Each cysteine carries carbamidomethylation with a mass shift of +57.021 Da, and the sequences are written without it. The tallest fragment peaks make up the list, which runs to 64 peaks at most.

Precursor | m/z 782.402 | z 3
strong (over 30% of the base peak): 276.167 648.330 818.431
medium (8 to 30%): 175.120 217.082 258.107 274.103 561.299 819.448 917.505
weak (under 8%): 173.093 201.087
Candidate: AEQSLDDALVTDGIVGISGIDTR (0.90)
Calculated monoisotopic mass: 2344.1758 Da
Share of listed intensity explained: 92%
Measured neutral mass: 2344.184 Da
Stretches of unproven order: A1-E2, Q3-I14, G16-I17, G19-D21
Interpreted peaks: y1 at 175.12, y2 at 276.17, y5 at 561.30, y6 at 648.33, y8 at 818.43, y9 at 917.51, b2 at 201.09, a2 at 173.09, int(TD) at 217.08, int(EQ) at 258.11, int(TDG) at 274.10

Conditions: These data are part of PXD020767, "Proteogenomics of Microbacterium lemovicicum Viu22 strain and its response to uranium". The sample under study is from Microbacterium sp. LEw-1055. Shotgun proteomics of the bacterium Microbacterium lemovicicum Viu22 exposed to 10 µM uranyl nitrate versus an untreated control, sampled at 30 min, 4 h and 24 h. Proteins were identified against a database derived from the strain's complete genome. Conditions of this sample: strain: Viu22. The protein sample was treated with trypsin for digestion. MS/MS acquired on Q Exactive HF.